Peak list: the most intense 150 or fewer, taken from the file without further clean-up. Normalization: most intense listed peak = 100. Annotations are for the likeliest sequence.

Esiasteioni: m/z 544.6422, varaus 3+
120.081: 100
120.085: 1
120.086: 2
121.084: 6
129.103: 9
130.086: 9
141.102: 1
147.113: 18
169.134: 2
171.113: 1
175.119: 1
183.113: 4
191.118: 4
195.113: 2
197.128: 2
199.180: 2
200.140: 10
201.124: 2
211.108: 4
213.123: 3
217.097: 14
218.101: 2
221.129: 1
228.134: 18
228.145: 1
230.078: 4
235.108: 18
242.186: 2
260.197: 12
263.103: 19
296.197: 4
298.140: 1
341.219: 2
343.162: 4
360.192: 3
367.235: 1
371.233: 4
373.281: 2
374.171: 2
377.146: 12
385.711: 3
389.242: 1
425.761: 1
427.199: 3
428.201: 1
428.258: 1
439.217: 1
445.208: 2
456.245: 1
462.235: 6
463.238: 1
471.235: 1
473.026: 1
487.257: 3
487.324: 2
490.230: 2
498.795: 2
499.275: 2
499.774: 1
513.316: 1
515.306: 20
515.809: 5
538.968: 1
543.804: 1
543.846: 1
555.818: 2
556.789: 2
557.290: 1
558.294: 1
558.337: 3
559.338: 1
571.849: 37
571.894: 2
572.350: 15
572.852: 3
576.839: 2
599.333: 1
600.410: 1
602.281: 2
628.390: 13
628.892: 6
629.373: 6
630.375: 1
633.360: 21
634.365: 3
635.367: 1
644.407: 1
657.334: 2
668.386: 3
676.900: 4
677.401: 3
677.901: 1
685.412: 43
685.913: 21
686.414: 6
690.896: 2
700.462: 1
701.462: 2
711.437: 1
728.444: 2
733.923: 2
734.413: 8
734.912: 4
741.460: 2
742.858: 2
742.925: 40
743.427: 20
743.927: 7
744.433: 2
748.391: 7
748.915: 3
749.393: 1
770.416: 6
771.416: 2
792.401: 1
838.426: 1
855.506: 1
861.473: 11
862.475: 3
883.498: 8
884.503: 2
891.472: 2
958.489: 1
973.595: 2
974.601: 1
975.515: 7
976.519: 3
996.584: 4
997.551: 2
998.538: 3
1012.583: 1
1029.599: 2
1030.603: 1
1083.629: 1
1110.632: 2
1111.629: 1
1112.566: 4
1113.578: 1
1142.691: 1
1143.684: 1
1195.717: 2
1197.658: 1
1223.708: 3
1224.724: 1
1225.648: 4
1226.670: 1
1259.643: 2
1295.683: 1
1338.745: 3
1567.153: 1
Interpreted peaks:
m/z 147.11: y1
m/z 260.20: y2
m/z 373.28: y3
m/z 487.32: y4
m/z 600.41: y5
m/z 701.46: y6
m/z 1029.60: y9
m/z 515.31: y9 2+
m/z 1142.69: y10
m/z 571.85: y10 2+
m/z 628.39: y11 2+
m/z 685.41: y12 2+
m/z 742.93: y13 2+
m/z 263.10: b2
m/z 377.15: b3
m/z 490.23: b4
m/z 1259.64: b11
m/z 129.10: y1-H2O
m/z 130.09: y1-NH3
m/z 242.19: y2-H2O
m/z 1012.58: y9-NH3
m/z 676.90: y12-NH3 2+
m/z 733.92: y13-H2O 2+
m/z 235.11: a2
m/z 462.24: a4
m/z 538.97: p-NH3 3+
m/z 171.11: internal IG
m/z 200.14: internal NI-CO
m/z 228.13: internal NI
m/z 230.08: internal DN
m/z 341.22: internal NII
m/z 343.16: internal DNI
m/z 456.25: internal DNII
m/z 120.08: imm F
m/z 121.08: imm F isotope
m/z 463.24: a4 isotope
m/z 515.81: y9 2+ isotope
m/z 572.35: y10 2+ isotope
m/z 572.85: y10 2+ 2nd isotope
m/z 628.89: y11 2+ isotope
m/z 677.40: y12-NH3 2+ isotope
m/z 677.90: y12-NH3 2+ 2nd isotope
m/z 685.91: y12 2+ isotope
m/z 686.41: y12 2+ 2nd isotope
m/z 743.43: y13 2+ isotope
m/z 743.93: y13 2+ 2nd isotope
m/z 744.43: y13 2+ 3rd isotope
m/z 1030.60: y9 isotope
m/z 1143.68: y10 isotope
Leading candidate: FDNIIGRDTINLLK (near certain)
Formula: C73H122N20O22
Calculated mass: 1630.9043 Da
Mass error: +0.3 ppm
Backbone bonds with an ion: 11 of 13
Source protein: Ubiquitin conjugation factor E4 A (Ube4A, Q9U4F8)
Location: 773-786

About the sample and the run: The sample was obtained from Drosophila melanogaster. Recorded for this sample: strain: S2R+; material: cells; genotype: control knockdown (lacZ dsRNA). Proteolysis: trypsin. Precursors were fragmented using HCD; instrument: Q Exactive Plus.